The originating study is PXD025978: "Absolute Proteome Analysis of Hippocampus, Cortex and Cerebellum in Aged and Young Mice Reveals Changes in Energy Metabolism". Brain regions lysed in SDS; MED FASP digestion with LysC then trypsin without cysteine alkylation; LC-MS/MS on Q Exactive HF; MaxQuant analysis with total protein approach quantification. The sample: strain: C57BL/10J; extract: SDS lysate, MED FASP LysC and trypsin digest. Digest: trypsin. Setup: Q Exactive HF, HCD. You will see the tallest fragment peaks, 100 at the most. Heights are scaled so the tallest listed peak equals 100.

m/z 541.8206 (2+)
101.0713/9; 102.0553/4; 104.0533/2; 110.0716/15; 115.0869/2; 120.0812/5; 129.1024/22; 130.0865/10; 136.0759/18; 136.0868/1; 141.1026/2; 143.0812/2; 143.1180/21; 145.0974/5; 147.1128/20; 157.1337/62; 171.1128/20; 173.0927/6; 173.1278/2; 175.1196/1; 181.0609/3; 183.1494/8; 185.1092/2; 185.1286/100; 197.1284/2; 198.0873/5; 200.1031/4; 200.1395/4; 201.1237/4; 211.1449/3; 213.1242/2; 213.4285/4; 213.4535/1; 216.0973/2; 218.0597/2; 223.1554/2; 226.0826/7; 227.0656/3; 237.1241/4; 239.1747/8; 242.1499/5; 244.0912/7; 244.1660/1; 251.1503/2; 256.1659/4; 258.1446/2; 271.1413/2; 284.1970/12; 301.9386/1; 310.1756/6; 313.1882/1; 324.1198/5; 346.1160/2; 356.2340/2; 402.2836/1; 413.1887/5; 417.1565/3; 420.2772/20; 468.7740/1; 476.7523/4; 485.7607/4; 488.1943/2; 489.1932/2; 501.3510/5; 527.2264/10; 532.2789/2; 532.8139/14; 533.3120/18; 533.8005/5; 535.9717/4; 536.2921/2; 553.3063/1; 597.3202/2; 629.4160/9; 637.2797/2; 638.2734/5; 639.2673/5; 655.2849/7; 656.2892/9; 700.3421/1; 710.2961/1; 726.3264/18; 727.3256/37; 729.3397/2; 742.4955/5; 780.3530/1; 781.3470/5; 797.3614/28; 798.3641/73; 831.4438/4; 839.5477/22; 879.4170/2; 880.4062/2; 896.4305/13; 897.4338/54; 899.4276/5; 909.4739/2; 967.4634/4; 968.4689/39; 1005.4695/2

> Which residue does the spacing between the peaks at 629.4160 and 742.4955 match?
Gap 113.0795: leucine or isoleucine (L/I), residue mass 113.0841.

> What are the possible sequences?
QDPLQVRVK
Estimated confidence: 99%

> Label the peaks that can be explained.
101.07 a(1), 129.10 y(1)-H2O, 130.09 y(1)-NH3, 147.11 y(1), 216.10 a(2), 226.08 b(2)-H2O, 227.07 b(2)-NH3, 244.09 b(2), 324.12 b(3)-NH3, 402.28 y(3), 420.28 y(7)++, 501.35 y(4), 532.81 precursor-H2O++, 533.31 precursor-NH3++, 629.42 y(5), 742.50 y(6), 839.55 y(7)
Probable co-eluting peptide: IAVAAQNCYK, 2+, precursor 540.78. Ions: 185.13 b(2), 284.20 b(3), 310.18 y(2), 413.19 y(3), 527.23 y(4), 655.28 y(5), 726.33 y(6), 797.36 y(7), 896.43 y(8), 967.46 y(9)